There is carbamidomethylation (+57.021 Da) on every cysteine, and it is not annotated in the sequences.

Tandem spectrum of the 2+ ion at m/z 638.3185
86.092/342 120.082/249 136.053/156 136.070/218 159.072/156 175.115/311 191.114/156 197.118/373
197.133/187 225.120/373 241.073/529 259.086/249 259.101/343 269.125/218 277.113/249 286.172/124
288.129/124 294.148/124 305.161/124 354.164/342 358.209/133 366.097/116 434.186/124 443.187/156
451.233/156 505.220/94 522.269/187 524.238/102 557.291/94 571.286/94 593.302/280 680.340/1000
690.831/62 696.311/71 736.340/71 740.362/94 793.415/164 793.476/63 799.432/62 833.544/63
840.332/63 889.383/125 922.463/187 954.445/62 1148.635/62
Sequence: [Gln->pyro-Glu]-QIEEISAAFER
Posterior probability: 99%
Lower-ranked matches: -
PTMs: cyclisation to pyroglutamate on the N-terminus | Precursor mass error: +6.4 ppm | Cleavages seen: 7 of 10 | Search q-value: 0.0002 | Precursor neutral mass: 1274.622 Da | Residues whose order the peaks leave open: Q1-I2, F9-R11
Fragment ions: [(680.340, "y6"), (225.120, "b2"), (354.164, "b3"), (593.302, "y5"), (120.082, "F immonium"), (522.269, "y4"), (922.463, "y8"), (793.415, "y7"), (451.233, "y3"), (736.340, "b7-H2O"), (954.445, "b9-H2O")]

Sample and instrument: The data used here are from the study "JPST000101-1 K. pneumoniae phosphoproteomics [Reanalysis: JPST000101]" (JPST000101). Sample origin: Klebsiella pneumoniae. Sample conditions: extract: phosphopeptide enrichment. The sample was digested using trypsin. These spectra were measured on TripleTOF 5600.